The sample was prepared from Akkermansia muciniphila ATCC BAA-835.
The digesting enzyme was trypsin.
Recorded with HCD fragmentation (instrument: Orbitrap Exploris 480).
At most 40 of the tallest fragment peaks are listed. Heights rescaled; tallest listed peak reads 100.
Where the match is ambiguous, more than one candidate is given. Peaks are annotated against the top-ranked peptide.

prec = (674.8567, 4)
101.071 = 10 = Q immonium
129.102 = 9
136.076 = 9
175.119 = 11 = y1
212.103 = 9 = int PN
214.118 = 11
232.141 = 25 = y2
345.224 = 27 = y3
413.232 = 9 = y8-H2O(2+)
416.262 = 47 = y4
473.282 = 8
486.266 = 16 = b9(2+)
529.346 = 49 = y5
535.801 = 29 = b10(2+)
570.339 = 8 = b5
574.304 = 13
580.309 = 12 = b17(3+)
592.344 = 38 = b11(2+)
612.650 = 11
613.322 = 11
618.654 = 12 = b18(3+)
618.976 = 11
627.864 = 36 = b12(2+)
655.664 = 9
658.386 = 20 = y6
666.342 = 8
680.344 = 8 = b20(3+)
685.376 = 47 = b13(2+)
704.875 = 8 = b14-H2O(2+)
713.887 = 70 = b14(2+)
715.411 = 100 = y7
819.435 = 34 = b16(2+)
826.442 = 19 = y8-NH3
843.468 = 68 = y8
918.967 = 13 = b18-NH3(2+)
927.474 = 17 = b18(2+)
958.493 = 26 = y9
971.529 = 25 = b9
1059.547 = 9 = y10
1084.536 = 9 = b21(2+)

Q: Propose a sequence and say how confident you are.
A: RGDKIKTGDVLADGPNTDQGELALGR
Chance of being right: 99%
Lower-ranked matches: none

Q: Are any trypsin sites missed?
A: Count: 3. Location: after R1, K4 and K6.

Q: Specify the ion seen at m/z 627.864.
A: m/z: 627.864 | Ion: b12(2+) | Description: the first 12 residues (RGDKIKTGDVLA), charge 2+